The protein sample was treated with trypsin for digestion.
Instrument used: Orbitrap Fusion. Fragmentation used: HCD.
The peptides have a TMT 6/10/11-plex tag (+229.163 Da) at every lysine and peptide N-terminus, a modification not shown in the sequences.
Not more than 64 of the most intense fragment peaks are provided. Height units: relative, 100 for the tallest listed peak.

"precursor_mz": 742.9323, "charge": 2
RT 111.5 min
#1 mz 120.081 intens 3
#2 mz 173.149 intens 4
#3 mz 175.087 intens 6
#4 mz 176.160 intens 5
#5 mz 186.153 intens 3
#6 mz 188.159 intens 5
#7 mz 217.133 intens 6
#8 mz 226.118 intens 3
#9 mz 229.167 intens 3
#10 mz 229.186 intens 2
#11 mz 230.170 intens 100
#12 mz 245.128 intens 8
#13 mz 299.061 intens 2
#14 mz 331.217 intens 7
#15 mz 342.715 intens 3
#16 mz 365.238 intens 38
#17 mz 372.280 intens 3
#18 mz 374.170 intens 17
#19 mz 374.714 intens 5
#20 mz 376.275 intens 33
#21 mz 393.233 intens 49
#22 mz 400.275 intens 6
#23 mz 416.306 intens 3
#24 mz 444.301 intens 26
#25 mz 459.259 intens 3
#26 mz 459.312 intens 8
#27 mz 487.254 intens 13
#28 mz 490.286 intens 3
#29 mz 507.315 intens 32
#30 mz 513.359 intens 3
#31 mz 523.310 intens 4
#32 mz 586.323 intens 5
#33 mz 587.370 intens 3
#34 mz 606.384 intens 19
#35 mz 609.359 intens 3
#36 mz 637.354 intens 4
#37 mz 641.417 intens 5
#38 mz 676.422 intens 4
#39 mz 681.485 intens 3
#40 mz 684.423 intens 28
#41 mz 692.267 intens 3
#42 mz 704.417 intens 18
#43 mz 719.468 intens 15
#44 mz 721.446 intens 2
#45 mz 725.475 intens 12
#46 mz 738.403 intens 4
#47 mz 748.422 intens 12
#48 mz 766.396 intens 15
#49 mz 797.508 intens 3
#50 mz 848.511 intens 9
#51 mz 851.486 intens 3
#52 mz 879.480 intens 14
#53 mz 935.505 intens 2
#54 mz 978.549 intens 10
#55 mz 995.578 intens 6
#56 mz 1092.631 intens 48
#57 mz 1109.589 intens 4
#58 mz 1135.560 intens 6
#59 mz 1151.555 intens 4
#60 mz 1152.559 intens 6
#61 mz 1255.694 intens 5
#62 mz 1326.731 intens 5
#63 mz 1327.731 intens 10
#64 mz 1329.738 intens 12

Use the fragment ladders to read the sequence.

Neutral precursor mass: 1483.850 Da, from m/z 742.9323 at charge 2+.

From the C-terminus, the y series, with water plus one proton (19.018) as its origin:
y1 376.275: +357.257 = K(+229.16)
y2 507.315: +131.040 = M
y3 606.384: +99.069 = V
y4 719.468: +113.084 = L/I
y5 848.511: +129.043 = E
y6 995.578: +147.067 = F
y7 1092.631: +97.053 = P
MH+ exceeds the last y ion by 392.23, corresponding to Y with the terminal +229.16

b ladder, read from the N-terminal end, beginning with a proton (1.007):
b1 393.233: +392.226 = Y with the terminal +229.16
b2 490.286: +97.053 = P
b3 637.354: +147.068 = F
b4 766.396: +129.042 = E
b5 879.480: +113.084 = L/I
b6 978.549: +99.069 = V
b7 1109.589: +131.040 = M
Interval from the last b ion to the full peptide (MH+ less H2O): 357.26 = K(+229.16)

YPFELVMK is the matched peptide, and its calculated mass is 1483.851 Da. Caveat: nothing in these steps tells L from I.

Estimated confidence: confident, 99%
Assigned peaks: 376.275 y_1 | 507.315 y_2 | 606.384 y_3 | 719.468 y_4 | 848.511 y_5 | 995.578 y_6 | 1092.631 y_7 | 393.233 b_1 | 490.286 b_2 | 637.354 b_3 | 766.396 b_4 | 879.480 b_5 | 978.549 b_6 | 1109.589 b_7 | 365.238 a_1 | 609.359 a_3 | 738.403 a_4 | 851.486 a_5 | 217.133 int PF-CO | 245.128 int PF | 374.170 int PFE | 487.254 int PFEL | 586.323 int PFELV | 120.081 immonium F | 230.170 whole tag